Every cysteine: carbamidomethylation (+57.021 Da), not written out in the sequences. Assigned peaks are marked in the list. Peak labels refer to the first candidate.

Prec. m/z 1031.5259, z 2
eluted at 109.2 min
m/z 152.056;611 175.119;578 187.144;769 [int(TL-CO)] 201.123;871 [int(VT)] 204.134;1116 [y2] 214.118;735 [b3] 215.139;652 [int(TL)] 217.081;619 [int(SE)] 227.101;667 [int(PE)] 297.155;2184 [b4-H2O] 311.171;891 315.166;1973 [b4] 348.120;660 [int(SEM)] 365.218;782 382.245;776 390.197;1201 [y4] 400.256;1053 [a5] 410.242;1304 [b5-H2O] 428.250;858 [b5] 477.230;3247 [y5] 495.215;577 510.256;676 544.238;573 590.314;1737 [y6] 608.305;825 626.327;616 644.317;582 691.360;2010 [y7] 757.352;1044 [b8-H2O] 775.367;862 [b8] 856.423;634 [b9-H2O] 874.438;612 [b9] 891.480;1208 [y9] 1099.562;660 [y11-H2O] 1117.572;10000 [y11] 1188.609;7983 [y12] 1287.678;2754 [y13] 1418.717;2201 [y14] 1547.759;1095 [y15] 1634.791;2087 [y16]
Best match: GGVTLSEMVAPESLTLSGEGK
Certainty: 99%
Theoretical neutral mass: 2061.0300 Da | Precursor error: +3.5 ppm | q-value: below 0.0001 | Taxon: Ruegeria pomeroyi

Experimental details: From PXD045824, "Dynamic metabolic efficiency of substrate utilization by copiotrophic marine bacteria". The study covers Alteromonas macleodii and Ruegeria pomeroyi DSS-3. Conditions of this sample: strain: DSS-3; material: cells; medium: glucose + acetate. Peptides were produced with trypsin as the protease. MS/MS acquired on Orbitrap Fusion.